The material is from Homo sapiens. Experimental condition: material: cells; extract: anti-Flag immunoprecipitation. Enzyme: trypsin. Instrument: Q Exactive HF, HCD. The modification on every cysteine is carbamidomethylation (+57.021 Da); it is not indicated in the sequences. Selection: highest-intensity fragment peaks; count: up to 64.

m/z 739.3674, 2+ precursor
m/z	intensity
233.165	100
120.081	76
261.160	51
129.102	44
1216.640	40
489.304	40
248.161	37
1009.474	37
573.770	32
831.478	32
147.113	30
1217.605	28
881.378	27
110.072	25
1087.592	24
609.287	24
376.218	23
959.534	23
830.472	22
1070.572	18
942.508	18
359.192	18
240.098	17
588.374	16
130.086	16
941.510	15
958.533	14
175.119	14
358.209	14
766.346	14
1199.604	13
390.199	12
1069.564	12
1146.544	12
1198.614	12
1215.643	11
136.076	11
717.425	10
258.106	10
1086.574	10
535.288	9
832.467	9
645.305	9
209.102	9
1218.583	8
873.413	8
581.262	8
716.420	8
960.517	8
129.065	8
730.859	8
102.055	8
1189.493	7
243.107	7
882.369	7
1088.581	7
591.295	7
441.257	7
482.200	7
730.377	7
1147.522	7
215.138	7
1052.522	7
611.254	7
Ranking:
#1 FLAHKDEEWFR (confident)
Modifications: none
Precursor mass error: +3.5 ppm
Share of listed intensity explained: 34%
Bond coverage: 6 of 10
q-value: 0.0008
Protein match: Serrate RNA effector molecule homolog (SRRT, Q9BXP5)
Position in protein: 188-198
Protein's organism: Homo sapiens
Residues whose order the peaks leave open: F1-L2, E7-F10
Explained peaks: 102.055 immonium E, 110.072 immonium H, 120.081 immonium F, 175.119 y1, 233.165 a2, 261.160 b2, 573.770 y8 2+, 609.287 y9 2+, 766.346 y5, 881.378 y6, 1009.474 y7